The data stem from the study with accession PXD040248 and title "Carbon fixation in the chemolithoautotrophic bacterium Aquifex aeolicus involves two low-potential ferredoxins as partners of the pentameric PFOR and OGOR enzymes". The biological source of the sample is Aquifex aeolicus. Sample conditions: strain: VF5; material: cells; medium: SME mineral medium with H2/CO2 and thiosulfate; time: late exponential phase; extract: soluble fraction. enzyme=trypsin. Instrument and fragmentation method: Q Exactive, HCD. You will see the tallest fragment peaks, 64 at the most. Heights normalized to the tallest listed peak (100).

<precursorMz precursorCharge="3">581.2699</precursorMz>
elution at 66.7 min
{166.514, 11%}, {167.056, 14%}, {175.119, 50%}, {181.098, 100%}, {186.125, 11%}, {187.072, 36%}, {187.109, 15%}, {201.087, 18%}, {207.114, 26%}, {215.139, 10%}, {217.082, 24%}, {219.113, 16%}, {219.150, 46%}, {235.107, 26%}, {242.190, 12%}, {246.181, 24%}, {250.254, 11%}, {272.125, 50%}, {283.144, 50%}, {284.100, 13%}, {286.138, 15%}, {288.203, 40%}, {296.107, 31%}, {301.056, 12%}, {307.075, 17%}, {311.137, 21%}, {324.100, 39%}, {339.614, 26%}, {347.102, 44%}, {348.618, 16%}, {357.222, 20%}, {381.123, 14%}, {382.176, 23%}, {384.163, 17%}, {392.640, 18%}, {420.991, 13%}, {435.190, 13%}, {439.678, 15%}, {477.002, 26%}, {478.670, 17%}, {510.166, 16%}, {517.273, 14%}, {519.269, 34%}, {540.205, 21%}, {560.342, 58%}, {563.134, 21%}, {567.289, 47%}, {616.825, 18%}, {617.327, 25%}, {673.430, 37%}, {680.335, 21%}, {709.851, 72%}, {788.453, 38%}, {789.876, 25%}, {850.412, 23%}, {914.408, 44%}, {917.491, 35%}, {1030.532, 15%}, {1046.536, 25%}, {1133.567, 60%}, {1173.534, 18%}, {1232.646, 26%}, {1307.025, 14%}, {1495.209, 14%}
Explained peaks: 246.181 is y2+; 286.138 is internal GEV; 296.107 is a2+; 324.100 is b2+; 347.102 is internal C[Carbamidomethyl]GE; 381.123 is b3+; 510.166 is b4+; 560.342 is y5+; 567.289 is y10++; 616.825 is y11++; 617.327 is y11++ iso1; 673.430 is y6+; 709.851 is y13++; 788.453 is y7+; 789.876 is y14++; 917.491 is y8+; 1046.536 is y9+; 1133.567 is y10+; 1232.646 is y11+
Leading candidate: YC[Carbamidomethyl]GEVSEEDIGKEVK
Confidence in the match: 0.99
Theoretical neutral mass: 1740.7876 Da
Precursor error: +0.1 ppm
Bond coverage: 11 of 14
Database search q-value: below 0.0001
Protein match: Aspartate--tRNA(Asp/Asn) ligase (aspS, O67589)
Precursor neutral mass: 1740.788 Da
Order not fixed by the main ion series: G11-E13, V14-K15